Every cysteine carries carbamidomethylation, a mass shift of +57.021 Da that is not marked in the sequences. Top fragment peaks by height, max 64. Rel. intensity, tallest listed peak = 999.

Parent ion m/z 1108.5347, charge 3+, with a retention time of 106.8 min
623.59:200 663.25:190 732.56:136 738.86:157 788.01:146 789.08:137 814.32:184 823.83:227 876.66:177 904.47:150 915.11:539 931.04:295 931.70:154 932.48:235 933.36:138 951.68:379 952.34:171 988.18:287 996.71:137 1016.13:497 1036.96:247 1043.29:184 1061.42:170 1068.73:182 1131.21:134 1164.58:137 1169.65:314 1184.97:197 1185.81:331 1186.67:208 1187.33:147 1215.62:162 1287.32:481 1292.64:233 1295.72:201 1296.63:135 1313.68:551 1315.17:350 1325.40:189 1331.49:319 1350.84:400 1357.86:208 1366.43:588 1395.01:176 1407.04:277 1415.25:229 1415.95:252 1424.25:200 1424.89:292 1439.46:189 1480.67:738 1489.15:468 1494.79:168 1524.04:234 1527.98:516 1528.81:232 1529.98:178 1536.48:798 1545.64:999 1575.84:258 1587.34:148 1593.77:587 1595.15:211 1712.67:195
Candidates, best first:
1) YLSEVASGDNKQTTVSNSQQAYQEAFEISK via the M+1 peak (uncertain, 60%)
2) YLSEVASGDNKQTTVSN[+0.9840]SQQAYQEAFEISK (outside chance, 20%)
3) YLSEVASGDNKQTTVSNSQ[+0.9840]QAYQEAFEISK (outside chance, 5%)
4) anything else (outside chance, 15%)
Taxon: Bos taurus | Precursor neutral mass: 3322.582 Da (M+1 peak)
Ion assignments for the first candidate: 623.59 = y5; 663.25 = b6; 904.47 = b9-H2O; 915.11 = y16(2+); 951.68 = y8; 996.71 = b19-H2O(2+); 1016.13 = y18(2+); 1164.58 = b11; 1185.81 = y10; 1287.32 = y23(2+); 1292.64 = b12; 1295.72 = y11-H2O; 1296.63 = y11-H2O isotope; 1313.68 = y11; 1315.17 = b24(2+); 1350.84 = b25(2+); 1366.43 = y25(2+); 1415.95 = y26(2+); 1424.25 = b26(2+); 1480.67 = y27(2+); 1489.15 = b27(2+); 1494.79 = b14; 1524.04 = y28(2+); 1536.48 = b28-H2O(2+); 1545.64 = b28(2+); 1575.84 = b15-H2O; 1593.77 = b15

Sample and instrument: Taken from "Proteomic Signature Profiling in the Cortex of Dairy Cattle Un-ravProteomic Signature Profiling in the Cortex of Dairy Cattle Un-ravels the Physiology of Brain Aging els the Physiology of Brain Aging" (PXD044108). The biological material was derived from Bos taurus. The sample: material: brain cortex; health: healthy; treatment: adult (7-12 years). Proteins were proteolysed with trypsin. MS2 spectra: CID, acquired on LTQ Orbitrap. Fragment tolerance: 0.5 m/z.